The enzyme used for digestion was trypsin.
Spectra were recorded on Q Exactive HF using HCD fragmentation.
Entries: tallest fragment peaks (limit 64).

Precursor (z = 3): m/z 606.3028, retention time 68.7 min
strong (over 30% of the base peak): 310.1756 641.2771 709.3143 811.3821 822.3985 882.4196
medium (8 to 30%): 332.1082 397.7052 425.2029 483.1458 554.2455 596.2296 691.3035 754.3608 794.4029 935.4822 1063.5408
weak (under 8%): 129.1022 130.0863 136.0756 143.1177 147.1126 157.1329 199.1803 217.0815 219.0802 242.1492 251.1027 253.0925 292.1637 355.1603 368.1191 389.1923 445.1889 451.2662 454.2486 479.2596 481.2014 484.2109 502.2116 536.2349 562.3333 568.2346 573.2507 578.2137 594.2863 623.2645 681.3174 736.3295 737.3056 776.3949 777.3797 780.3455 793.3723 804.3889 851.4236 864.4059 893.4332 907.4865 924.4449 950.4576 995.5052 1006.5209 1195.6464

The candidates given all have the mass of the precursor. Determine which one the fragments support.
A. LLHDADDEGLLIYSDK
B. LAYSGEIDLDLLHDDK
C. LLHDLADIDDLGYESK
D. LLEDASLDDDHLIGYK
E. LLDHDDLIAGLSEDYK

Option E, LLDHDDLIAGLSEDYK.

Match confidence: 99%
Ion assignments:
147.11: y1
310.18: y2
425.20: y3
554.25: y4
641.28: y5
754.36: y6
811.38: y7
882.42: y8
995.51: y9
479.26: b4
594.29: b5
709.31: b6
355.16: b6^2
822.40: b7
935.48: b8
1006.52: b9
1063.54: b10
129.10: y1-18
130.09: y1-17
292.16: y2-18
536.23: y4-18
623.26: y5-18
793.37: y7-18
864.41: y8-18
691.30: b6-18
804.39: b7-18
199.18: a2
451.27: a4
681.32: a6
794.40: a7
907.49: a8
217.08: internal-SE
242.15: internal-IAG
253.09: internal-DH
332.11: internal-SED
368.12: internal-DHD
445.19: internal-LSED
481.20: internal-LDHD
483.15: internal-DHDD
136.08: Imm-Y